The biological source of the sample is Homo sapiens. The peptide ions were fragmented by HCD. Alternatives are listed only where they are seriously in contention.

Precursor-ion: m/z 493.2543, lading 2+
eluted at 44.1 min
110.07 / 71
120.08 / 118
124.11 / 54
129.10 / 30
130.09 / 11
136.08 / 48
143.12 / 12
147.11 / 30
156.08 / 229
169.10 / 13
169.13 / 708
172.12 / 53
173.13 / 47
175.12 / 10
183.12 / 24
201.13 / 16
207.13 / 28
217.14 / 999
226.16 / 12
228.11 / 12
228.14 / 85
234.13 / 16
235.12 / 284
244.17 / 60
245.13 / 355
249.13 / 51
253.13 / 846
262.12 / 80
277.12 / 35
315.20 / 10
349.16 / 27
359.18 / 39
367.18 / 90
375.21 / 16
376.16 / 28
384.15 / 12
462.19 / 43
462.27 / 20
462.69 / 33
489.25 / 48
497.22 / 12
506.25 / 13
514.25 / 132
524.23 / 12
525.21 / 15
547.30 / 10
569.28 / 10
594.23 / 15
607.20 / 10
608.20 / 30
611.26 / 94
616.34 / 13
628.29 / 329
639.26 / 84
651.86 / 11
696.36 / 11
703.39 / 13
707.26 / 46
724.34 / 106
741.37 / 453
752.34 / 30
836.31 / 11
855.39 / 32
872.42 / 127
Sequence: IMINFNPH
Confidence in the match: 0.99
Formula: C45H68N12O11S
Calculated mass: 984.4851 Da
Mass error: +9.0 ppm
Intensity explained: 73%
Bonds covered: 7 of 7
Observed mass: 984.494 Da
Labelled peaks: 217.14 [a2], 253.13 [y2], 741.37 [y6], 245.13 [b2], 628.29 [y5], 235.12 [y2-H2O], 156.08 [y1], 514.25 [y4], 872.42 [y7], 120.08 [Imm-F], 724.34 [y6-NH3], 611.26 [y5-NH3], 367.18 [y3], 228.14 [internal IN], 262.12 [internal NF], 110.07 [Imm-H], 489.25 [internal INFN], 359.18 [internal MIN], 855.39 [y7-NH3], 376.16 [internal NFN], 349.16 [y3-H2O], 234.13 [internal NF-CO], 375.21 [internal INF], 506.25 [internal MINF], 497.22 [y4-NH3]